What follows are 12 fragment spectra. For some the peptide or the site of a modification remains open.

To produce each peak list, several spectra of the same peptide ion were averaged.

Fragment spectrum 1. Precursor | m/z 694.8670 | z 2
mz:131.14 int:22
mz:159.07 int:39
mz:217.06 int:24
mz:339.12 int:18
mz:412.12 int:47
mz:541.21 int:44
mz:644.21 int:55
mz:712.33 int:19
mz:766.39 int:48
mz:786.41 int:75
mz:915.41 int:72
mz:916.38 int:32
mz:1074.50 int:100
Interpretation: SDIASEDLQALVK
Confidence in the match: tentative
Labelled peaks: 786.41 is y7+, 915.41 is y8+, 412.12 is y4-H2O+, 916.38 is y8+ isotope

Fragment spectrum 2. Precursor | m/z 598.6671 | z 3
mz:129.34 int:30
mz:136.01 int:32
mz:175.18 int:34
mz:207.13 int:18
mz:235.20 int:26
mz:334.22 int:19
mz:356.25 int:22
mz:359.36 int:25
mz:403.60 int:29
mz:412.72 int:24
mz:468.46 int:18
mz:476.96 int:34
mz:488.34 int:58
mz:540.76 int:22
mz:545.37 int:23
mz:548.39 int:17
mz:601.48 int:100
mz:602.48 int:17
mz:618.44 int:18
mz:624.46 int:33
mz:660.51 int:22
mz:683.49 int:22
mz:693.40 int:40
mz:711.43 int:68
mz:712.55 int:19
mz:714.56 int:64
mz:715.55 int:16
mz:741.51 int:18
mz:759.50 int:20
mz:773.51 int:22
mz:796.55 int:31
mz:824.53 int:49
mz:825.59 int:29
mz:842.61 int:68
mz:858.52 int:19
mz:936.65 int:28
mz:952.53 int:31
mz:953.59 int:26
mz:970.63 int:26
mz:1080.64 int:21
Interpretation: RPGSPESLQQLIEIAR
Confidence in the match: firm
Share of listed intensity explained: 65%
Cleavages seen: 9 of 15
Labelled peaks: 601.48 is y5+, 842.61 is y7+, 711.43 is b7+, 714.56 is y6+, 488.34 is y4+, 824.53 is b8+, 693.40 is b7-H2O+, 476.96 is b9++, 175.18 is y1+, 624.46 is b6+, 952.53 is b9+, 129.34 is a1+, 970.63 is y8+, 359.36 is y3+, 412.72 is b8++, 540.76 is b10++, 356.25 is b7++, 1080.64 is b10+, 712.55 is b7+ isotope, 602.48 is y5+ isotope, 715.55 is y6+ isotope

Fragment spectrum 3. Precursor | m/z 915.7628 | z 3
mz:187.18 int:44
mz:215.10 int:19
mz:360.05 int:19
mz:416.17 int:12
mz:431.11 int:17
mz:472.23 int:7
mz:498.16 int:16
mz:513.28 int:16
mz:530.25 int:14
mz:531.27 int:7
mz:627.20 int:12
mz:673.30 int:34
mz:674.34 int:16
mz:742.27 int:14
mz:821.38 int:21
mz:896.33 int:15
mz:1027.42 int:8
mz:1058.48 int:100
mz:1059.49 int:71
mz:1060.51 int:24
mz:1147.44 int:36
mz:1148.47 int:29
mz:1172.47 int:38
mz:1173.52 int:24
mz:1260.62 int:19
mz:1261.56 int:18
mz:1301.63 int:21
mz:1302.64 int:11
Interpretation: TIPLDGDEDATEEVLDPDFGEAAIGR
Confidence in the match: tentative
Labelled peaks: 187.18 is a2+, 1147.44 is y11+, 673.30 is y7+, 1148.47 is y11+ isotope, 1260.62 is y12+, 215.10 is b2+, 1261.56 is y12+ isotope, 674.34 is y7+ isotope, 416.17 is y4+, 1027.42 is b10+

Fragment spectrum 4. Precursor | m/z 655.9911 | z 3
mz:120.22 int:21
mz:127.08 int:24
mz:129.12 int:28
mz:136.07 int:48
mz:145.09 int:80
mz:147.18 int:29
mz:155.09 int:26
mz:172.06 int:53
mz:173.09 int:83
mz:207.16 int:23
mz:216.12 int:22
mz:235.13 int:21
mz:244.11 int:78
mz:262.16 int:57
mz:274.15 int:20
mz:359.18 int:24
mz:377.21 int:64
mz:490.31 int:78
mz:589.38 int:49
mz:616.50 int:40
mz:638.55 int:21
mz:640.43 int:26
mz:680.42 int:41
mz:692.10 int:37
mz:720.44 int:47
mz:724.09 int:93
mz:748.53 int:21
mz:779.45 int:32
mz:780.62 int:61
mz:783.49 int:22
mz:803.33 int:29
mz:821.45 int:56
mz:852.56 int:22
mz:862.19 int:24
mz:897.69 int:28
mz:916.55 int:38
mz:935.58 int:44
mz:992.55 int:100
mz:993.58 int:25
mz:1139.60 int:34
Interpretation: TAAYISQTDVHVGEM[Oxidation]TVK
Confidence in the match: firm
Share of listed intensity explained: 48%
Cleavages seen: 9 of 17
Labelled peaks: 724.09 is y13++, 173.09 is b2+, 145.09 is a2+, 244.11 is b3+, 780.62 is y14++, 589.38 is b6-H2O+, 136.07 is imm. Y, 680.42 is y6+, 616.50 is y11++, 916.55 is y8+, 779.45 is y7+, 147.18 is y1+, 129.12 is y1-H2O+, 897.69 is y16++, 155.09 is b2-H2O+, 862.19 is y15++, 216.12 is a3+

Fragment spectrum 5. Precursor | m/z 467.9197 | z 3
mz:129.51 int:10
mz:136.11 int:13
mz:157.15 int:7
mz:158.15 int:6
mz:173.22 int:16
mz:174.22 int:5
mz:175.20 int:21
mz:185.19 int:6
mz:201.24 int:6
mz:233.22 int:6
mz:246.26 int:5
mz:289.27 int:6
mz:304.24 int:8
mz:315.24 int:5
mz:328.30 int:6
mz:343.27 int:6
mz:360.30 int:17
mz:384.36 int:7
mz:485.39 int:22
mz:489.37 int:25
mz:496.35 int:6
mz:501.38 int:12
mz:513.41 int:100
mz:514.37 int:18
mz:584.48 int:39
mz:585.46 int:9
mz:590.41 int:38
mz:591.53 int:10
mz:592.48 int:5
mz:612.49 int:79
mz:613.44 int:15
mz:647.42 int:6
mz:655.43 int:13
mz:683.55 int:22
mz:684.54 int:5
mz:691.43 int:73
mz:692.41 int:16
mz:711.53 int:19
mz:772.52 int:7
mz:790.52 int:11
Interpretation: RLGGEVVTTENAR
Confidence in the match: firm
Share of listed intensity explained: 71%
Cleavages seen: 9 of 12
Labelled peaks: 513.41 is b5+, 612.49 is b6+, 691.43 is y6+, 590.41 is y5+, 489.37 is y4+, 485.39 is a5+, 175.20 is y1+, 711.53 is b7+, 514.37 is b5+ isotope, 360.30 is y3+, 692.41 is y6+ isotope, 613.44 is b6+ isotope, 790.52 is y7+, 591.53 is y5+ isotope, 772.52 is y7-H2O+, 384.36 is b4+, 157.15 is y1-H2O+, 343.27 is y3-NH3+, 496.35 is b5-NH3+, 246.26 is y2+

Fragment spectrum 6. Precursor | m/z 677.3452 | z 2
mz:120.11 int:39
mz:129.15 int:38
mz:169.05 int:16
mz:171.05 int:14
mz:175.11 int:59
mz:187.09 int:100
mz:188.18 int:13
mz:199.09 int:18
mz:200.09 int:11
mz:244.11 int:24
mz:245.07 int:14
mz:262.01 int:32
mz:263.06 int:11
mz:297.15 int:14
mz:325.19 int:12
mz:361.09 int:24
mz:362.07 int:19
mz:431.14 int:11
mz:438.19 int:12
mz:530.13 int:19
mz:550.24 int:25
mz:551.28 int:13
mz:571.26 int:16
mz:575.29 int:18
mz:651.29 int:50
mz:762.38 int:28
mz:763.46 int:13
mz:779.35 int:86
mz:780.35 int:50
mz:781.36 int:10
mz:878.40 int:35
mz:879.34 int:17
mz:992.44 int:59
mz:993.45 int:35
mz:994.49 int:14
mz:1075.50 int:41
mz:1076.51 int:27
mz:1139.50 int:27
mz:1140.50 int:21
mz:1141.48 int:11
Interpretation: TLM[Oxidation]NVQTLFDR
Confidence in the match: firm
Share of listed intensity explained: 60%
Cleavages seen: 7 of 10
Labelled peaks: 187.09 is a2+, 779.35 is y6+, 992.44 is y8+, 175.11 is y1+, 780.35 is y6+ isotope, 651.29 is y5+, 120.11 is imm. F, 993.45 is y8+ isotope, 878.40 is y7+, 762.38 is y6-NH3+, 1139.50 is y9+, 550.24 is y4+, 1140.50 is y9+ isotope, 575.29 is b5+, 879.34 is y7+ isotope, 763.46 is y6-NH3+ isotope

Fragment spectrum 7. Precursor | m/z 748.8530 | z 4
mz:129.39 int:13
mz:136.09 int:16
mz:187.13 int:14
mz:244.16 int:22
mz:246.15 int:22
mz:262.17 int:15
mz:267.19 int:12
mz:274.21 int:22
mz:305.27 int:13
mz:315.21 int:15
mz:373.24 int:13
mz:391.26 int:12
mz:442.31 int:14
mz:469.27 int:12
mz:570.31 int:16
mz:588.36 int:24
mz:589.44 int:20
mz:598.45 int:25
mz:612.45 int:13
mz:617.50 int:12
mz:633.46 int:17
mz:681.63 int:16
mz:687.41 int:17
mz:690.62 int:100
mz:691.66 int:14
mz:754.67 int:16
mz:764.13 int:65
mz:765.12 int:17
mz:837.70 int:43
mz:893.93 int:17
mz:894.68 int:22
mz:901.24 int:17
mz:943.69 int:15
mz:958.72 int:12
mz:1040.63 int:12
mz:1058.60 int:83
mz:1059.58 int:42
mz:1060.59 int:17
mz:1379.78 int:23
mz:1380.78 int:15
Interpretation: SWDQAVFNEELFFPSHPGYEGLHASK
Confidence in the match: firm
Share of listed intensity explained: 67%
Cleavages seen: 13 of 25
Labelled peaks: 690.62 is y13++, 1058.60 is y10+, 764.13 is y14++, 837.70 is y15++, 1059.58 is y10+ isotope, 598.45 is y11++, 588.36 is b5+, 1379.78 is y13+, 274.21 is b2+, 246.15 is a2+, 893.93 is y16++, 687.41 is b6+, 570.31 is b5-H2O+, 136.09 is imm. Y, 681.63 is y13-H2O++, 1380.78 is y13+ isotope, 442.31 is y4+, 305.27 is y3+, 612.45 is y6+, 1040.63 is y10-H2O+, 958.72 is y17++

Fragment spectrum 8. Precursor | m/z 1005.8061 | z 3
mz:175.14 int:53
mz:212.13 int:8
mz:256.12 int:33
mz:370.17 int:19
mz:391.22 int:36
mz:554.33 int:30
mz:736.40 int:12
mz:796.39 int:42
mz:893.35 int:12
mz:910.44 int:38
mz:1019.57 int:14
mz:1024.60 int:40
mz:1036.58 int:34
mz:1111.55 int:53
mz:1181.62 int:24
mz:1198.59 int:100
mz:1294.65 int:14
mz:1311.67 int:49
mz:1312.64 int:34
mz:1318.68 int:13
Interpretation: SSVPANPGQNGPEINEILSSNNGNAYSER
Confidence in the match: good
Share of listed intensity explained: 88%
Cleavages seen: 9 of 28
Labelled peaks: 1198.59 is y11+, 1111.55 is y10+, 175.14 is y1+ or b2+, 1311.67 is y12+, 796.39 is y7+, 1024.60 is y9+, 910.44 is y8+, 391.22 is y3+, 1312.64 is y12+ isotope, 256.12 is b3-H2O+, 554.33 is y4+, 1181.62 is y11-NH3+, 370.17 is y6++, 1294.65 is y12-NH3+, 893.35 is y8-NH3+

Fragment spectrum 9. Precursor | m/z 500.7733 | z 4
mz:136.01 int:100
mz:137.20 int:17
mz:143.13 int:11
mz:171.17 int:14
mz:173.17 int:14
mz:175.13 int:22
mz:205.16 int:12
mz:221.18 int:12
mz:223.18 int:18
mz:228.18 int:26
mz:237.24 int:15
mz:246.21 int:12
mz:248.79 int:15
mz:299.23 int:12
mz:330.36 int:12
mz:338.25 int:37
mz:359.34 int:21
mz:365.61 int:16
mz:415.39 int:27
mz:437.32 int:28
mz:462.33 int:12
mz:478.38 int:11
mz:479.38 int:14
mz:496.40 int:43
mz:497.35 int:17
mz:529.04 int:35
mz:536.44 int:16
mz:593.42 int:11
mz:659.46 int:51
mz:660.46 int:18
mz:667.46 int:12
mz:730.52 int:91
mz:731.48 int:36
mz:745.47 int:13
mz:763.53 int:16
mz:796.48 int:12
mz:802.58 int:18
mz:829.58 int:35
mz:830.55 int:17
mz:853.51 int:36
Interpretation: TVHVVGTSYGGLVAYHLAR
Confidence in the match: firm
Share of listed intensity explained: 73%
Cleavages seen: 12 of 18
Labelled peaks: 136.01 is imm. Y, 730.52 is y6+, 659.46 is y5+, 496.40 is y4+, 338.25 is b3+, 731.48 is y6+ isotope, 829.58 is y7+, 529.04 is y10++, 437.32 is b4+, 415.39 is y7++, 175.13 is y1+, 359.34 is y3+, 660.46 is y5+ isotope, 497.35 is y4+ isotope, 830.55 is y7+ isotope, 536.44 is b5+, 763.53 is b8-H2O+, 248.79 is y4++, 173.17 is a2+, 479.38 is y4-NH3+, 330.36 is y5++, 246.21 is y2+, 478.38 is y4-H2O+, 593.42 is b6+

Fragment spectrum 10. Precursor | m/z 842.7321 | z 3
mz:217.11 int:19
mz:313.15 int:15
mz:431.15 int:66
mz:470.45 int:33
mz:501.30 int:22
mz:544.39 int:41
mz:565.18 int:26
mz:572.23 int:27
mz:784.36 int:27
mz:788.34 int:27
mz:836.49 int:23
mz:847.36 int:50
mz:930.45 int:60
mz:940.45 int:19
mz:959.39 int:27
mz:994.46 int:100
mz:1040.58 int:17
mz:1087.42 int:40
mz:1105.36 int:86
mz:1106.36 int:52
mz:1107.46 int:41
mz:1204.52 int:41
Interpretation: TPTGSQSESTEVNTLFM[Oxidation]GNVPWK
Confidence in the match: fair
Could also be: TPTGSQSESTEVNTLFMGNVPW[Oxidation]K - speculative
Labelled peaks (top candidate): 994.46 is y8+, 1105.36 is b11+, 1106.36 is b11+ isotope, 847.36 is y7+, 1204.52 is b12+, 544.39 is b11-H2O++, 1087.42 is b11-H2O+, 788.34 is b8+, 959.39 is b10-NH3+, 572.23 is b6+

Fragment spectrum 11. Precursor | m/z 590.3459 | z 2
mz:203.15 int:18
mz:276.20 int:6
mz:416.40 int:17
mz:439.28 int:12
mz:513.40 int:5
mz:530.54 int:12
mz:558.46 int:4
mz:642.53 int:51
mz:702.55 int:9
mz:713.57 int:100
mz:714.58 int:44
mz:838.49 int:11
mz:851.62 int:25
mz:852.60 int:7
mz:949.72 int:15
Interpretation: TEVHALIQLR
Confidence in the match: good
Share of listed intensity explained: 76%
Cleavages seen: 4 of 9
Labelled peaks: 713.57 is y6+, 642.53 is y5+, 714.58 is y6+ isotope, 203.15 is a2+, 416.40 is y3+, 949.72 is y8+, 439.28 is a4+

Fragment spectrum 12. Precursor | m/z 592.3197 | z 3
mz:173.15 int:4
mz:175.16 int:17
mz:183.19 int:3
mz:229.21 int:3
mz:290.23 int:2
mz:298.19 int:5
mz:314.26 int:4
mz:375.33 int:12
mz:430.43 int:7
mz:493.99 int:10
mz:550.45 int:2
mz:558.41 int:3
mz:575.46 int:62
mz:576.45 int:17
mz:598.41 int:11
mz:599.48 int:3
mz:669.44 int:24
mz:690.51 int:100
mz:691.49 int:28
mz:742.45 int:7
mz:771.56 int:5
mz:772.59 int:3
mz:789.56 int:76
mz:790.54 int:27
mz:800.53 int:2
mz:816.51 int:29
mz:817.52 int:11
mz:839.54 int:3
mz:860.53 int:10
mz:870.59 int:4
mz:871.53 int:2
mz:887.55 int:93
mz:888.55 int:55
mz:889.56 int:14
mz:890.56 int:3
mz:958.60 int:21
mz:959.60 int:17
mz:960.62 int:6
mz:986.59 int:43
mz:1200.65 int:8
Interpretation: SQRPEAFAVVDLSSLR
Confidence in the match: firm
Share of listed intensity explained: 79%
Cleavages seen: 9 of 15
Labelled peaks: 690.51 is y6+, 887.55 is b8+, 789.56 is y7+, 575.46 is y5+, 986.59 is b9+, 816.51 is b7+, 691.49 is y6+ isotope, 790.54 is y7+ isotope, 669.44 is b6+, 958.60 is a9+, 576.45 is y5+ isotope, 175.16 is y1+, 375.33 is y3+, 598.41 is b5+, 817.52 is b7+ isotope, 493.99 is b9++, 1200.65 is b11+, 558.41 is y5-NH3+, 599.48 is b5+ isotope

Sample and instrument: The biological material was derived from Zea mays. Fragmentation method: HCD. Low-resolution MS/MS; allow 0.5 m/z on fragment masses.